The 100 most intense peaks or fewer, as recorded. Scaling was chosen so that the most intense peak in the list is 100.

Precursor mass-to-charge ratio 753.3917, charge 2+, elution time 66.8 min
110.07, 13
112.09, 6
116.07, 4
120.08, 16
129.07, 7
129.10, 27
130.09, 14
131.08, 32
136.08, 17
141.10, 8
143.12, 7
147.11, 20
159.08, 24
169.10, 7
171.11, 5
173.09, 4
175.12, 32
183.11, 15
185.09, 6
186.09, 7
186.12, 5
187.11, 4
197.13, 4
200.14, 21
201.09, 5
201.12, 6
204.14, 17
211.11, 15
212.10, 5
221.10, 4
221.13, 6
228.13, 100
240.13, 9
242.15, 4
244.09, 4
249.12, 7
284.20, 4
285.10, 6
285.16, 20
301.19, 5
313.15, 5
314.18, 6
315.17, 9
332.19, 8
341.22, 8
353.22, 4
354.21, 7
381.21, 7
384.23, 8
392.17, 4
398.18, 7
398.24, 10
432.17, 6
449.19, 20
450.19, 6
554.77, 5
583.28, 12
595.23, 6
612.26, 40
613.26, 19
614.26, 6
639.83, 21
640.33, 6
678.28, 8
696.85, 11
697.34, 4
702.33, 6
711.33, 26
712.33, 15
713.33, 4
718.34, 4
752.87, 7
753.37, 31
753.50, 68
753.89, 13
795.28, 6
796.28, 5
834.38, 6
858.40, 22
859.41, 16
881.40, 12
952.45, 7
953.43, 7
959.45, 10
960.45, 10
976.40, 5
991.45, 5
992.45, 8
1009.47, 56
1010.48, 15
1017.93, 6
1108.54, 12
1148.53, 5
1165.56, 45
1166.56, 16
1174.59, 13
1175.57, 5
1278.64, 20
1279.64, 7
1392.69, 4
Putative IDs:
#1 INLGVGAYRDDQGK - 99%
Modifications: none
Formula: C64H104N20O22
Error: +3.6 ppm
Share of listed intensity explained: 49%
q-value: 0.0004
Observed mass: 1504.769 Da
Order not shown by the fragments: A7-D11
What each peak is:
mz,ion
112.09,immonium R-NH3
129.07,GA internal
129.10,y1-H2O
130.09,y1-NH3
136.08,immonium Y
143.12,LG-CO internal
147.11,y1
171.11,LG internal
186.09,QG internal
186.12,y2-H2O
187.11,y2-NH3
200.14,a2
204.14,y2
211.11,b2-NH3
228.13,b2
244.09,DQ internal
285.16,NLG internal
314.18,y3-H2O
315.17,y3-NH3
332.19,y3
341.22,b3
381.21,b4-NH3
384.23,NLGV internal
398.24,b4
554.77,y10++
583.28,y11++
639.83,y12++
640.33,y12++ isotope
696.85,y13++
952.45,y8
991.45,y9-H2O
992.45,y9-NH3
1009.47,y9
1010.48,y9 isotope
1108.54,y10
1148.53,y11-NH3
1165.56,y11
1166.56,y11 isotope
1174.59,b11
1278.64,y12
1279.64,y12 isotope
1392.69,y13

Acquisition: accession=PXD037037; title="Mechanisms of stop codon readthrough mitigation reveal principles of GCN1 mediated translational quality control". The study's record names Caenorhabditis elegans and Homo sapiens. The protease here was trypsin. Acquisition: HCD on Q Exactive HF.